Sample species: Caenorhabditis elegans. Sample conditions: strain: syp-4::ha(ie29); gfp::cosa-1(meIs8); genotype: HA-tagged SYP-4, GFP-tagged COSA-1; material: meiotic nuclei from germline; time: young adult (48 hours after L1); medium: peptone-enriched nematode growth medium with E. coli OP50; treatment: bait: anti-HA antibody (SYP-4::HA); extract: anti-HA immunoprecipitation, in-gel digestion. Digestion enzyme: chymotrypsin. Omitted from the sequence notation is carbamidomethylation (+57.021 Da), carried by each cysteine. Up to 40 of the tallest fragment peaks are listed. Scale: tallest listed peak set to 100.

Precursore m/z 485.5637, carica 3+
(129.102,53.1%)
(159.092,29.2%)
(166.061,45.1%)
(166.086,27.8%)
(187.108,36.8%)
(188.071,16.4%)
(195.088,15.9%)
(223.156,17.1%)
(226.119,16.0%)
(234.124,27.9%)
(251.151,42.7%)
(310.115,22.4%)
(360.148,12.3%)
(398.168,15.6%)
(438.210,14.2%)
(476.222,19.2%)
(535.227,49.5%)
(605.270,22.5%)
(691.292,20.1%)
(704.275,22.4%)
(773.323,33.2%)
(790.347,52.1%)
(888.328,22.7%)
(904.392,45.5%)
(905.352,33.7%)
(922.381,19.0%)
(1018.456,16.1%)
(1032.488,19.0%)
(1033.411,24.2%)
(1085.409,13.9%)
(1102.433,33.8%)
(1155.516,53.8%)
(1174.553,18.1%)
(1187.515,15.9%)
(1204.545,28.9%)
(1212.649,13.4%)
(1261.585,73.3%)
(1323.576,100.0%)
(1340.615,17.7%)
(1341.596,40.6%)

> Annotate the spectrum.
476.222: y3, 605.270: y4, 790.347: y6, 904.392: y7, 1032.488: y8, 1204.545: y10, 1341.596: y11, 251.151: b2, 773.323: y6-NH3, 1187.515: y10-NH3, 1323.576: y11-H2O, 223.156: a2, 310.115: internal HGD, 438.210: internal HGDK, 159.092: imm W

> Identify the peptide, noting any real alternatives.
IHGDKNQGERDW
How sure: 99%

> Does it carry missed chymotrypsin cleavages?
No missed cleavages.

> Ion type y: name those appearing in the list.
y3, y4, y6, y7, y8, y10 and y11.

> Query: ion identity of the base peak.
Peak at m/z 1323.576, assigned y11-H2O: the last 11 residues (HGDKNQGERDW), charge 1+ after loss of water.

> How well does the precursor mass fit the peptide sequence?
The theoretical m/z is 485.5639, which gives an error of -0.4 ppm.